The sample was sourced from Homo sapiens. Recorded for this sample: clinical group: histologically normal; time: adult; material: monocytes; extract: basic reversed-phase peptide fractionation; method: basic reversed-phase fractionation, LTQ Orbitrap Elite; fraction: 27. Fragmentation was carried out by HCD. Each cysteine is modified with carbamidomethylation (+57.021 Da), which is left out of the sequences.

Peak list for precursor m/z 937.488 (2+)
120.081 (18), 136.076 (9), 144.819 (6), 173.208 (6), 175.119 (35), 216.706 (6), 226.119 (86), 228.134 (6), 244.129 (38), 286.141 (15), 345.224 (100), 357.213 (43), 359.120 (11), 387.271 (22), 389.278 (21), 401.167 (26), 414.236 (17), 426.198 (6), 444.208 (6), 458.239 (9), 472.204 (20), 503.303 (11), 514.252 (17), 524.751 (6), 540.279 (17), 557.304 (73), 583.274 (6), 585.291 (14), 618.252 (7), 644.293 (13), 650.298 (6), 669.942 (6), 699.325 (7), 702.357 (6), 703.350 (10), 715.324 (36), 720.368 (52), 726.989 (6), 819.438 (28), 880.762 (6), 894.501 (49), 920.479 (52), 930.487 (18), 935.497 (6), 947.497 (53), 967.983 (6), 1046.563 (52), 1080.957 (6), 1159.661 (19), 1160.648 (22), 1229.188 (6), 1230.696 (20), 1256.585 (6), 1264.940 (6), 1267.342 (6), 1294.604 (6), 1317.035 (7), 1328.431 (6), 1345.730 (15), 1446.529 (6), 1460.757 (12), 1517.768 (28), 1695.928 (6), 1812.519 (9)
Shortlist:
1. (carb)-SLLGDDALVQVYPDGIR (99%)
Calculated monoisotopic mass: 1872.9581 Da
Taxon: Homo sapiens
Measured neutral mass: 1872.961 Da
Order taken from the database: S1-L2, P13-D14, G15-I16
Peak labels:
136.076  Imm-Y
175.119  y1+
226.119  b2-H2O+
228.134  int VQ
244.129  b2+
286.141  int LGD
345.224  y3+
357.213  b3+
359.120  int GDDA
401.167  int LGDD
414.236  b4+
540.279  y5-NH3+
557.304  y5+
644.293  b6+
702.357  y6-H2O+
703.350  y6-NH3+
715.324  b7+
720.368  y6+
819.438  y7+
947.497  y8+
1046.563  y9+
1159.661  y10+
1230.696  y11+
1345.730  y12+
1460.757  y13+
1517.768  y14+